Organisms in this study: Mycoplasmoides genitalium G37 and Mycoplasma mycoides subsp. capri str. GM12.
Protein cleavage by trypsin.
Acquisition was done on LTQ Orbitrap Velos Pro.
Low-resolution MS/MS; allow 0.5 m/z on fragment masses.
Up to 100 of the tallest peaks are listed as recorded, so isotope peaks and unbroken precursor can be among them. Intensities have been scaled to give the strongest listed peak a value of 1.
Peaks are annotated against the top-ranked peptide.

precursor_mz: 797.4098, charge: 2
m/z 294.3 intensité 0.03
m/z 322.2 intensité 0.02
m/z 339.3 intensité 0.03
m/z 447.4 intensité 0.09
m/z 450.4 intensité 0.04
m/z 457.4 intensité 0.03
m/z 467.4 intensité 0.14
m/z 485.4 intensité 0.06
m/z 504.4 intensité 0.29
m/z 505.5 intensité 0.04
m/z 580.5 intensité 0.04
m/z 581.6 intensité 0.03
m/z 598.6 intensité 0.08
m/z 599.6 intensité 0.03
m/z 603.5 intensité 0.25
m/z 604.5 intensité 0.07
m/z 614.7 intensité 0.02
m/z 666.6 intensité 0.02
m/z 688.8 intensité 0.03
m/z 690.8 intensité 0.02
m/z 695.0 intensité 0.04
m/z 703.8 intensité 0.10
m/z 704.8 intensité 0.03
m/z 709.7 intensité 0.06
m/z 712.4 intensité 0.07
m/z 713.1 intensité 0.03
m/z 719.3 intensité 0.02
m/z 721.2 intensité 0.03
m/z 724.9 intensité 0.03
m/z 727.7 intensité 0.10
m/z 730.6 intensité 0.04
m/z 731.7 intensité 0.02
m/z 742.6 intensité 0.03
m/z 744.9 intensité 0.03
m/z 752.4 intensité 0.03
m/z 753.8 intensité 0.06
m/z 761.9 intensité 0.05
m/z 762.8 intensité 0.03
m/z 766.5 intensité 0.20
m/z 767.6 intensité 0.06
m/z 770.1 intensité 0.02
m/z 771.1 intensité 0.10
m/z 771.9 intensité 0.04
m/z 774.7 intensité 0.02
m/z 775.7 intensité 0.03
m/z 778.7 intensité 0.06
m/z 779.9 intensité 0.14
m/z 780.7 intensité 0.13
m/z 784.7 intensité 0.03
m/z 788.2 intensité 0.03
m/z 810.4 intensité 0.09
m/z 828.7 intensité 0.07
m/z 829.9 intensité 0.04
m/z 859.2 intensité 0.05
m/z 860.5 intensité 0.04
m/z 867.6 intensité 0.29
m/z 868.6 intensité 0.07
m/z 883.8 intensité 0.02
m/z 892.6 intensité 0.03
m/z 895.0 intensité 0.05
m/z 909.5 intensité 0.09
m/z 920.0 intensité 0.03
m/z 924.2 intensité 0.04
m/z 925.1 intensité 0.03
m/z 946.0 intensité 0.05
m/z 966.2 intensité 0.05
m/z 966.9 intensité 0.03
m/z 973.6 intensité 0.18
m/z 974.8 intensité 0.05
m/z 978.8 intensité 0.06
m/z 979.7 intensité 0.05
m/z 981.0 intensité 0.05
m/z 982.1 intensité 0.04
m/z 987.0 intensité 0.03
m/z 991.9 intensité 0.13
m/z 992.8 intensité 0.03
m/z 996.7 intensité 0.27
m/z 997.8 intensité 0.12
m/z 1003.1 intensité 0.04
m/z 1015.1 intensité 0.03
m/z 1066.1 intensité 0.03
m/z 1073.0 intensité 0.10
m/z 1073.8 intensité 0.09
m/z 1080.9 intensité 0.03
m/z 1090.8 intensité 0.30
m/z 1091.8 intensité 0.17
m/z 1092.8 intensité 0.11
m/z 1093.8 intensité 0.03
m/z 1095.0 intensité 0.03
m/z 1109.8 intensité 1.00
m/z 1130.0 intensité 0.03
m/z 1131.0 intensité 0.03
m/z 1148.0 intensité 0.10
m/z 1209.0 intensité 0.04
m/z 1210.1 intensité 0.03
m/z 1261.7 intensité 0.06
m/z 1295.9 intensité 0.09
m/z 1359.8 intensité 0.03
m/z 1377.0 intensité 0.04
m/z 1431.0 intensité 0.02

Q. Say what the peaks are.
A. y_4 (447.4), y_5 +G (504.4), y_6 +V (603.5), y_7 +Y (766.5), y_8 +T (867.6), y_9 +E (996.7), y_10 +L (1109.8), y_11 +V (1209.0), y_12 +S (1295.9), b_5 (485.4), b_6 +L (598.6), b_7 +E (727.7), b_8 +T (828.7), b_9 +Y (991.9), b_10 +V (1090.8), b_11 +G (1148.0), b_12 +N (1261.7), b_13 +D (1377.0), y_13-H2O 2+ (703.8), b_5-H2O (467.4), b_6-H2O (580.5), b_7-H2O (709.7), b_8-H2O (810.4), b_9-H2O (973.6), b_13-NH3 (1359.8), b_14-NH3 (1431.0), y_5 M+1 (505.5), b_6 M+1 (599.6), y_6 M+1 (604.5), y_7 M+1 (767.6), y_8 M+1 (868.6), b_9-H2O M+1 (974.8), b_9 M+1 (992.8), y_9 M+1 (997.8), b_10 M+1 (1091.8), y_11 M+1 (1210.1)

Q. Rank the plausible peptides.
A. GIQSVLETYVGNDAK
ID confidence: confident, 99%
Alternative assignments: -

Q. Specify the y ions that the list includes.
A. y4, y5, y6, y7, y8, y9, y10, y11 and y12.

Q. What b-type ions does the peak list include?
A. b5, b6, b7, b8, b9, b10, b11, b12 and b13.

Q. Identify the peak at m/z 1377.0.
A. You are looking at b_13 at m/z 1377.0, which corresponds to the first 13 residues (GIQSVLETYVGND), charge 1+.